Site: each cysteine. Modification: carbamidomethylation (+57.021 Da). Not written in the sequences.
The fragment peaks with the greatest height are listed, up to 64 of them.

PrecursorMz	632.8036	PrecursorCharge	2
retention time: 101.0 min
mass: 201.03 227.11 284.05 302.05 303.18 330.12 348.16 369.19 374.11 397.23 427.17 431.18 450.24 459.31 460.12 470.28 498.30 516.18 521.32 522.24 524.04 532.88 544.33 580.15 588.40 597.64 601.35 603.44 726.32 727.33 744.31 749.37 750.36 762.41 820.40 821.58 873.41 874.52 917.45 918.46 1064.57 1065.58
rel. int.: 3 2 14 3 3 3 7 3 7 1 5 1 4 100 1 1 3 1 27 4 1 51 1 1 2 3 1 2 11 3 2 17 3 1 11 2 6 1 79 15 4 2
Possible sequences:
- EAFPADIFFAH (0.99)
Modifications: none; Chemical formula: C62H81N13O16; Calculated mass: 1263.5924 Da; Precursor mass error: +0.2 ppm; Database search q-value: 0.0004; Cleavage: one end was not made by the enzyme; Order not shown by the fragments: E1-A2, D6-I7, A10-H11
Peaks accounted for: y2 = 227.11, y3 = 374.11, y4 = 521.32, y6 = 749.37, y7 = 820.40, y8 = 917.45, y8++ = 459.31, y9 = 1064.57, y9++ = 532.88, b2 = 201.03, b3 = 348.16, b7 = 744.31, y8-H2O++ = 450.24, b3-H2O = 330.12, b4-H2O = 427.17, b5-H2O = 498.30, b7-H2O = 726.32, b8-H2O = 873.41, y4 M+1 = 522.24, b7-H2O M+1 = 727.33, y6 M+1 = 750.36, y7 M+1 = 821.58, b8-H2O M+1 = 874.52, y8 M+1 = 918.46, y9 M+1 = 1065.58

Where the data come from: Organisms in this study: Mesomycoplasma hyopneumoniae 232 and Mycoplasma feriruminatoris. Experimental condition: strain: 232; material: cells; medium: Hayflick medium without glucose with 0.5% sodium pyruvate; time: 48 h growth. Cleavage enzyme: trypsin. Tandem mass spectra were obtained on LTQ Orbitrap Velos by means of CID fragmentation. Fragment m/z values are accurate only to about 0.5.